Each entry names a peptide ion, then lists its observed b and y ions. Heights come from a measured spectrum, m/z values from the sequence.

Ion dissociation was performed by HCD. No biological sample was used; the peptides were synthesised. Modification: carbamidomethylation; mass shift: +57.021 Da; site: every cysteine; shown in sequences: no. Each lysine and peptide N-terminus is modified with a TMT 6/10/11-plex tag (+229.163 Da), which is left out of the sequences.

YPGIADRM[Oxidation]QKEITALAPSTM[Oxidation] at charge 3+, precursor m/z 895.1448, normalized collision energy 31
166.053 20 y1
267.101 35 y2
354.133 5 y3
393.234 36 b1
451.186 100 y4
501.782 4 b7^2
522.223 18 y5
846.456 15 b6
882.479 5 b11^2
919.489 2 y14^2
939.021 4 b12^2
989.545 5 b13^2
1025.064 18 b14^2
1081.606 27 b15^2
1117.124 42 b16^2
1146.100 4 y19^2
1209.167 2 b18^2

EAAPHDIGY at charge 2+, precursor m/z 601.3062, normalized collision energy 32
182.081 1 y1
239.103 2 y2
359.213 1 b1
368.203 19 b5^2
425.716 100 b6^2
430.250 4 b2
482.258 6 b7^2
501.287 31 b3
510.769 8 b8^2
598.340 9 b4
701.325 1 y6
735.399 4 b5
850.426 3 b6

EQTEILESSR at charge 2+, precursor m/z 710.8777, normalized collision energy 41
175.119 42 y1
262.151 9 y2
349.183 45 y3
359.213 37 b1
478.226 8 y4
487.271 22 b2
588.319 18 b3
591.310 11 y5
704.394 25 y6
717.362 100 b4
830.446 60 b5
833.436 9 y7
934.484 13 y8
943.530 21 b6
1062.543 22 y9
1072.572 13 b7
1159.604 3 b8
1246.636 10 b9